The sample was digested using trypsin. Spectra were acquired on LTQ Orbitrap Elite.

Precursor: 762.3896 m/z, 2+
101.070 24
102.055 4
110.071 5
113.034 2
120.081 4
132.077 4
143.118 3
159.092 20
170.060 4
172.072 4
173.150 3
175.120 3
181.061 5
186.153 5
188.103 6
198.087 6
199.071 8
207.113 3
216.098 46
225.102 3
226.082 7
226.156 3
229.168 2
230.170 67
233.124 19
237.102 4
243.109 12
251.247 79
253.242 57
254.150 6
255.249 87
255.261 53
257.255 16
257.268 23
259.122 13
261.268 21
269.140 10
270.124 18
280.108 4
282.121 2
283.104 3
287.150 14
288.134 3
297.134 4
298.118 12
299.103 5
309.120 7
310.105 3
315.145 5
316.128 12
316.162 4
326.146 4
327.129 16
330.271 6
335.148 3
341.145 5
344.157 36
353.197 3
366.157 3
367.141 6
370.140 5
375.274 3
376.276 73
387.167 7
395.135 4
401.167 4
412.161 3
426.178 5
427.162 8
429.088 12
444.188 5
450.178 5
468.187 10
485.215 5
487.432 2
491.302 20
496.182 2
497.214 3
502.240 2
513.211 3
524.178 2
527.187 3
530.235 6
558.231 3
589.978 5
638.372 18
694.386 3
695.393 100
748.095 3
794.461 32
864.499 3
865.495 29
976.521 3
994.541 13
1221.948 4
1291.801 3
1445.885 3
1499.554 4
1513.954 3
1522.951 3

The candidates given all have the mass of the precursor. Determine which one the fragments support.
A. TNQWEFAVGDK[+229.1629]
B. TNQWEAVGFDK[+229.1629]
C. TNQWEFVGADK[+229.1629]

B - TNQWEAVGFDK[+229.1629].

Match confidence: very high, 99%
Fragment assignments: imm. Q at 101.07; imm. E at 102.06; imm. F at 120.08; imm. W at 159.09; a2 at 188.10; b2-18 at 198.09; b2-17 at 199.07; b2 at 216.10; tag ion at 230.17; a3 at 316.16; b3-18 at 326.15; b3-17 at 327.13; b3 at 344.16; y1 at 376.28; internal WEA at 387.17; internal QWE-18 at 426.18; internal QWE at 444.19; y2 at 491.30; a4 at 502.24; b4-17 at 513.21; b4 at 530.24; internal NQWE at 558.23; y3 at 638.37; y4 at 695.39; y5 at 794.46; y6 at 865.50; y7-18 at 976.52; y7 at 994.54